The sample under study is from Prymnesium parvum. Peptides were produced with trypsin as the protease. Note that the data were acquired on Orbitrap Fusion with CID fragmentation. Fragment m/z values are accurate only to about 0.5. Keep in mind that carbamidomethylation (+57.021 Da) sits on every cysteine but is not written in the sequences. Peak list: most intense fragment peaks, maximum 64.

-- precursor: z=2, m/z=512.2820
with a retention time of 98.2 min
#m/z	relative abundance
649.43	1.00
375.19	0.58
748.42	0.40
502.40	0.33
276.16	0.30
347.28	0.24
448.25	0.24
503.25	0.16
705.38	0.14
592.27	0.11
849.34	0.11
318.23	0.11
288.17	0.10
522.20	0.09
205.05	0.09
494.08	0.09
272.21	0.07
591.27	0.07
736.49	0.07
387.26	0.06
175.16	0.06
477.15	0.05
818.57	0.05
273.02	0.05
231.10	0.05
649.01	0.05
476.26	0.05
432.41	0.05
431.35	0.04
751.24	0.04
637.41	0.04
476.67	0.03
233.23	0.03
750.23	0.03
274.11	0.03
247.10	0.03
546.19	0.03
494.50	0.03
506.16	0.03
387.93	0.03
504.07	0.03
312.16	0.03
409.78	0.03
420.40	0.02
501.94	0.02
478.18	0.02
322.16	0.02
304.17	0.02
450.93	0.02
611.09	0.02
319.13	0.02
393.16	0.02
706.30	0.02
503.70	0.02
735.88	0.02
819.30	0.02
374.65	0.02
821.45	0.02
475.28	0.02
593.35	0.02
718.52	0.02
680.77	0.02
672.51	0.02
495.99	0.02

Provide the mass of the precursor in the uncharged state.
1022.549 Da [(m/z − 1.00728) × 2].

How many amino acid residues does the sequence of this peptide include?
9 residues long.

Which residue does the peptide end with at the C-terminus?
Arginine, i.e. R.

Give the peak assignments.
175.16 -> y1 +R, 288.17 -> y2 +I, 387.26 -> y3 +V, 502.40 -> y4 +D, 649.43 -> y5 +F, 748.42 -> y6 +V, 448.25 -> y7²⁺ +F, 276.16 -> b3 +AGF, 375.19 -> b4 +V, 522.20 -> b5 +F, 637.41 -> b6 +D, 736.49 -> b7 +V, 849.34 -> b8 +I, 347.28 -> a4

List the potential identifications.
1. AGFVFDVIR	very strong, 99%

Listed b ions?
b3, b4, b5, b6, b7 and b8.

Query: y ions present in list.
y1, y2, y3, y4, y5, y6 and y7.